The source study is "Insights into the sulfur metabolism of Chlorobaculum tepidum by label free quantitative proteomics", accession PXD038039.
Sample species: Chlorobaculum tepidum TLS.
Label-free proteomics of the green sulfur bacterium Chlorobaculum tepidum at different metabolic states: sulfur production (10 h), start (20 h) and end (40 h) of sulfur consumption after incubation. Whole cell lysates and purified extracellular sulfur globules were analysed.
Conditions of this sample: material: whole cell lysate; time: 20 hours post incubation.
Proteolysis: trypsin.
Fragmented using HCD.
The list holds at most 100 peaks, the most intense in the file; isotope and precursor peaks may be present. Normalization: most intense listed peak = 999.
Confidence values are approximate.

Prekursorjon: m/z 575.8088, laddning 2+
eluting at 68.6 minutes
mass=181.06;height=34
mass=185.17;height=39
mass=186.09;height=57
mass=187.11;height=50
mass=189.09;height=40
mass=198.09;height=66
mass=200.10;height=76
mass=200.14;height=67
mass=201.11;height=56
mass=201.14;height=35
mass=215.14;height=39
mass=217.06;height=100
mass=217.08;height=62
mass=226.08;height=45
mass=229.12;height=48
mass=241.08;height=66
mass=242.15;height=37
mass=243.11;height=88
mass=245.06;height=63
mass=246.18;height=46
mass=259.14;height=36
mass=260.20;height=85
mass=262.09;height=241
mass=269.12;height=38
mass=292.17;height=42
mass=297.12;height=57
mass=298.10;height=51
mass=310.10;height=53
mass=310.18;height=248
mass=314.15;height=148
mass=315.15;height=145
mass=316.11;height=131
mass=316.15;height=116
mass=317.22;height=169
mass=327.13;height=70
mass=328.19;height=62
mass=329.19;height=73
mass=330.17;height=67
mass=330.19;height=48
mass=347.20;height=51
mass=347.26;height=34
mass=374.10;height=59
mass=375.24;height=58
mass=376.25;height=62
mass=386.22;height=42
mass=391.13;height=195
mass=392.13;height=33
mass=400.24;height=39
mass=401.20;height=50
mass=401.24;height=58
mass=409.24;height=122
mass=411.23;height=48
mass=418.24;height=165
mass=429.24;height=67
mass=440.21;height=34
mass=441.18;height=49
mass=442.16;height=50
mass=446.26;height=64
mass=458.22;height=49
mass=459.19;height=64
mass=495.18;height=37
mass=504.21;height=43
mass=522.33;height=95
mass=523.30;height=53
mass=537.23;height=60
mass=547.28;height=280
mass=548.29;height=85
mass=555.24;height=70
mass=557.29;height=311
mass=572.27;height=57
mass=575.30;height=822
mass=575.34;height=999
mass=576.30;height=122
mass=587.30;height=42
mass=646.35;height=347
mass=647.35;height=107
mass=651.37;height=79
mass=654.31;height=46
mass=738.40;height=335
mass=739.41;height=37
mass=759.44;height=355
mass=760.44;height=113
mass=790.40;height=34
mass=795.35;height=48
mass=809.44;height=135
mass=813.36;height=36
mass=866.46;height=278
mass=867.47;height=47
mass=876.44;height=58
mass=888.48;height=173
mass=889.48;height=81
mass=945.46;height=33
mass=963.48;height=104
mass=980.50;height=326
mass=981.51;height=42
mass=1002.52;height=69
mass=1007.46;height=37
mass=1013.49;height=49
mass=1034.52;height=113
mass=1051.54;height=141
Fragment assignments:
y2+ +YK	310.18
y3+ +V	409.24
y4+ +L	522.33
y5+ +E	651.37
y6+ +S	738.40
y7+ +A	809.44
y8+ +G	866.46
y9+ +N	980.50
y10+ +A	1051.54
y2-H2O+	292.17
y9-NH3+	963.48
y10-NH3+	1034.52
int ANG	243.11
int ANGA	314.15
int SEL	330.17
int ASEL	401.20
int SELV	429.24
y6+ iso1	739.41
y8+ iso1	867.47
y9+ iso1	981.51
Plausible peptides: {"VANGASELVYK": 0.99}
Mods: none; Chemical formula: C51H83N13O17; Calculated mass: 1149.6030 Da; Explained intensity: 24%; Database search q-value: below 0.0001; Order taken from the database: Y10-K11
Looks chimeric with: M[+15.9949]NELVEAATR [z=2] - b2+ 262.09, y3+ 347.20, b3+ 391.13, y4+ 418.24, b4+ 504.21, y5+ 547.28, y6+ 646.35, y7+ 759.44, y8+ 888.48, y9+ 1002.52